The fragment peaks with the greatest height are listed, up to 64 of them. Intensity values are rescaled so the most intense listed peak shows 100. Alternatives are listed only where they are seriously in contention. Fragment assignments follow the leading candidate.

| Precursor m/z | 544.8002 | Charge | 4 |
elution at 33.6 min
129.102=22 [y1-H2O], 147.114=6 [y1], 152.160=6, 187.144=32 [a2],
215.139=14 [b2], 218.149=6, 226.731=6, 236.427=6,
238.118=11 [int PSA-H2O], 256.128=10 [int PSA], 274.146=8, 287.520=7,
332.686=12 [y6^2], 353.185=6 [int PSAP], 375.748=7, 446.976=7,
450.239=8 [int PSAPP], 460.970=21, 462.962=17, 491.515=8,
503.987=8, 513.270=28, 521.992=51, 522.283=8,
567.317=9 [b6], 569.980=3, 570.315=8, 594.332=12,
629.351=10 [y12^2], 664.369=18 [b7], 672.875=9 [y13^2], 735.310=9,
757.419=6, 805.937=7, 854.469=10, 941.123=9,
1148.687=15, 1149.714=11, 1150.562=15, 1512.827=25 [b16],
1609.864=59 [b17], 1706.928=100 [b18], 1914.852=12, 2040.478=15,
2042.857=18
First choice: TLPSAPPPASAGLKSHPPPPEK (90%)
Mods: none; Chemical formula: C99H158N26O29; Calculated monoisotopic mass: 2175.1688 Da; Precursor error: +1.3 ppm; Intensity explained: 51%; Bond coverage: 9 of 21; From protein: Negative regulator of P-body association (NBDY, A0A0U1RRE5); Protein positions: 47-68; Taxon: Homo sapiens; Measured neutral mass: 2175.172 Da

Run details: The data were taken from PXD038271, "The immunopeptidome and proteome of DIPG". Source organism: Homo sapiens. Prep note: protease digestion skipped.